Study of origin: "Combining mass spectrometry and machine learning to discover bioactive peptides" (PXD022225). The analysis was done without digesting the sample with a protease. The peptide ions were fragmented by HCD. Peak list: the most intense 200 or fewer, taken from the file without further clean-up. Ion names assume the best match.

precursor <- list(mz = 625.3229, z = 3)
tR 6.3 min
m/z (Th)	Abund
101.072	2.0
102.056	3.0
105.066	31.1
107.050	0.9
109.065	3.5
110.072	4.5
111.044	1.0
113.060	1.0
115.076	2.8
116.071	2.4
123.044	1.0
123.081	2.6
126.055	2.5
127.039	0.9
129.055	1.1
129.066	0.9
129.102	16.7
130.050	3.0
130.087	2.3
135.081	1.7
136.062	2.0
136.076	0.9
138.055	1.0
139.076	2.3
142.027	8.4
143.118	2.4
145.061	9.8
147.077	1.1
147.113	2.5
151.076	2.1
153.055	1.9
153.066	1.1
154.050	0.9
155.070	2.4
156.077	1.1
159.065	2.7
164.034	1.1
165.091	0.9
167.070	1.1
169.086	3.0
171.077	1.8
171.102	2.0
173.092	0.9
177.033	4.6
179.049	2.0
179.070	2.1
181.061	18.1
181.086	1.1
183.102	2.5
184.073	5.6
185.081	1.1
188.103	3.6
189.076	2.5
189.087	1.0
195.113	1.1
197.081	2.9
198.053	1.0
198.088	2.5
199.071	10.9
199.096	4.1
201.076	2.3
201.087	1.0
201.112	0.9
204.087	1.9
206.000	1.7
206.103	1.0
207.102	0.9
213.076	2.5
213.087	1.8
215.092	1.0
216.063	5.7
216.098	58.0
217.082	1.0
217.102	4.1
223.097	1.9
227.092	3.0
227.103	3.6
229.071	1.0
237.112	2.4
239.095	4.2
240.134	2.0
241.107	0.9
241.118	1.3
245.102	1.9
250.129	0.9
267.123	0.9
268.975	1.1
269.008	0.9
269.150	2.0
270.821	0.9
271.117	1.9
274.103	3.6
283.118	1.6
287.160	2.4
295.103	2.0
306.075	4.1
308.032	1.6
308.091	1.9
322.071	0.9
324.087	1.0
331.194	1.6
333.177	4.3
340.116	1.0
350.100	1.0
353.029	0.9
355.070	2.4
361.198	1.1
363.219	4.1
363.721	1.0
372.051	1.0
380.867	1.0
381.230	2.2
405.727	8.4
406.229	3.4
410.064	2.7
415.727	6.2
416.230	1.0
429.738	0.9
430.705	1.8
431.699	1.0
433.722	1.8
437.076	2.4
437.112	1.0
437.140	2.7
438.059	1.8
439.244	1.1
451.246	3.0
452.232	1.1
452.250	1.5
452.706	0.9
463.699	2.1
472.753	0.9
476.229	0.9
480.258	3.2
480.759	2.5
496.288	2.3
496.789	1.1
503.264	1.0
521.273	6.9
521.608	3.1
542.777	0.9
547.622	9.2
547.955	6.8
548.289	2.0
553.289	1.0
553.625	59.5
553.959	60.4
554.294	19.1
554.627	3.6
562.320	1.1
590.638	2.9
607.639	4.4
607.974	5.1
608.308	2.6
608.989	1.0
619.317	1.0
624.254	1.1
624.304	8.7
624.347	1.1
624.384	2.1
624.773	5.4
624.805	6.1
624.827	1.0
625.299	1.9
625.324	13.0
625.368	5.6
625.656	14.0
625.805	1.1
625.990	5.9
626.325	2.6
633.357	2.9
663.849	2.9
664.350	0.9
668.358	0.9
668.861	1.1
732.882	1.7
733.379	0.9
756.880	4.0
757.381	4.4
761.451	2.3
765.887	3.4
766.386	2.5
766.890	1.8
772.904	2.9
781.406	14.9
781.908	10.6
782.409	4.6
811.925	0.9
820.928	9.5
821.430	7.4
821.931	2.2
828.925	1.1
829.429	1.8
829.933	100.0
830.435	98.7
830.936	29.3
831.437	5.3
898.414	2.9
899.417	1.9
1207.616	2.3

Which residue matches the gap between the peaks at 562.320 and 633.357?
The observed gap, 71.037, agrees with the residue mass of alanine (A), 71.037.

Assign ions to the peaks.
y1 +K = 147.113, y3 +GE = 333.177, y5 +TK = 562.320, y6 +A = 633.357, y7 +K = 761.451, y7^2 = 381.230, y9^2 +ED = 503.264, y11 +TT = 1207.616, y12^2 +K = 668.358, y13^2 +E = 732.882, y14^2 +P = 781.406, y14^3 = 521.273, y15^2 +P = 829.933, y15^3 = 553.625, b2 +SQ = 216.098, y1-H2O = 129.102, y1-NH3 = 130.087, y8-H2O^2 = 429.738, y15-H2O^2 = 820.928, b2-H2O = 198.088, b2-NH3 = 199.071, a2 = 188.103, precursor-H2O^3 = 619.317, precursor^3 = 625.324, int. PPEK = 452.250, immonium Q = 101.072, immonium E = 102.056, b2 isotope = 217.102, y14^3 isotope = 521.608, y15^3 isotope = 553.959, y15^3 2nd isotope = 554.294, y15^3 3rd isotope = 554.627, precursor^3 isotope = 625.656, precursor^3 2nd isotope = 625.990, precursor^3 3rd isotope = 626.325, y12^2 isotope = 668.861, y13^2 isotope = 733.379, y14^2 isotope = 781.908, y14^2 2nd isotope = 782.409, y15-H2O^2 isotope = 821.430, y15-H2O^2 2nd isotope = 821.931, y15^2 isotope = 830.435, y15^2 2nd isotope = 830.936, y15^2 3rd isotope = 831.437

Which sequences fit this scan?
SQPPEKTTEDKATKGEK
Probability: 0.99